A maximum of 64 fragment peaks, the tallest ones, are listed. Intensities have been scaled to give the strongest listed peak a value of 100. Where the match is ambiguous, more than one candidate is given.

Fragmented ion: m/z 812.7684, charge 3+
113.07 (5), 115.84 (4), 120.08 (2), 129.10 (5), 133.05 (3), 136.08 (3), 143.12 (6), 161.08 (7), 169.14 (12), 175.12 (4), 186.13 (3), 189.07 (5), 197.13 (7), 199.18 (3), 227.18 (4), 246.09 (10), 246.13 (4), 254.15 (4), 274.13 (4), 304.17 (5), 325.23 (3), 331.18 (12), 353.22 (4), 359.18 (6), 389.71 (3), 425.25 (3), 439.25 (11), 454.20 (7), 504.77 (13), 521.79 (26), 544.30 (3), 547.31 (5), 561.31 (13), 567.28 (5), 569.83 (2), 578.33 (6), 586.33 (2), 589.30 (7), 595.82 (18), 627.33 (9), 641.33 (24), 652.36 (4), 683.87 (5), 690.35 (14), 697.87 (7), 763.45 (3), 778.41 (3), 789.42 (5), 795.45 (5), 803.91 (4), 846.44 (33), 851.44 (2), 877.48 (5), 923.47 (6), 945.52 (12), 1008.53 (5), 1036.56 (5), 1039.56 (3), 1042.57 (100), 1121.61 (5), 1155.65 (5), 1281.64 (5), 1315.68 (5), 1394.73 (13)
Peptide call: GMGIGKPHVMIC(cam)IPVGVTGVEER
ID confidence: 99%
Mods: carbamidomethylation on C12
Formula: C105H178N30O30S3
Bond coverage: 17 of 22
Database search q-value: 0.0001
Source protein: Cell shape-determining protein MreB (mreB, A0A1D2KDI7)
Protein positions: 93-115
Taxon: Brochothrix thermosphacta
Observed mass: 2435.283 Da
Stretches of unproven order: G1-M2, G5-K6, P7-H8, G19-E21
Annotated peaks:
175.12 y1
304.17 y2
589.30 y5
690.35 y6
789.42 y7
846.44 y8
945.52 y9
1042.57 y10
521.79 y10++
1155.65 y11
578.33 y11++
1315.68 y12
1039.56 y19++
189.07 b2
246.09 b3
359.18 b4
544.30 b6
778.41 b8
389.71 b8++
877.48 b9
439.25 b9++
1008.53 b10
504.77 b10++
1121.61 b11
561.31 b11++
1281.64 b12
641.33 b12++
1394.73 b13
697.87 b13++
161.08 a2
331.18 a4
169.14 internal PV-CO
186.13 internal GK
197.13 internal PV
246.13 internal IC(cam)-CO
254.15 internal PVG
274.13 internal IC(cam)
353.22 internal PVGV
133.05 imm. C(cam)

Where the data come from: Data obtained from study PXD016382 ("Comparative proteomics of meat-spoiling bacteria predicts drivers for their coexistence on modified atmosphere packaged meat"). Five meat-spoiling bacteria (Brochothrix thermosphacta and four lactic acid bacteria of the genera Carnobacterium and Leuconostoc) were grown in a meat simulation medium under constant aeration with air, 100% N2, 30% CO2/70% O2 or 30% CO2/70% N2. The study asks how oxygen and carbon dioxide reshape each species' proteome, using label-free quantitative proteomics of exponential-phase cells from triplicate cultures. Proteolytic enzyme: trypsin. The fragmentation method was HCD, and the measurements were made on Q Exactive HF-X.